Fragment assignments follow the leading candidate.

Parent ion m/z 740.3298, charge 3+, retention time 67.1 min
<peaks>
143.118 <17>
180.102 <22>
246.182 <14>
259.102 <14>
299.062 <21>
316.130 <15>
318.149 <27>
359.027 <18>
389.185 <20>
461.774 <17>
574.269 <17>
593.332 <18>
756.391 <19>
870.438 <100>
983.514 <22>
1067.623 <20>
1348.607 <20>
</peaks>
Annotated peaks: 143.118: a1 | 246.182: y2 | 259.102: int. SNG | 318.149: b2 | 389.185: b3 | 574.269: b5 | 593.332: y5 | 756.391: y6 | 870.438: y7 | 983.514: y8
Proposed sequence: (cam)-LM(ox)AGQEDSNGC(cam)INYEAFVK
Probability correct: 0.40
Other possibilities: none of these (0.60)

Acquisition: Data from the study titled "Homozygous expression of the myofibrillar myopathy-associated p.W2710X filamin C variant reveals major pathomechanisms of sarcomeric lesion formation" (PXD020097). In terms of species, the sample is from Mus musculus. Experimental condition: material: soleus muscle fiber sarcoplasm, laser-microdissected; extract: tryptic digest. The protease here was trypsin. What were the spectra measured on? Q Exactive.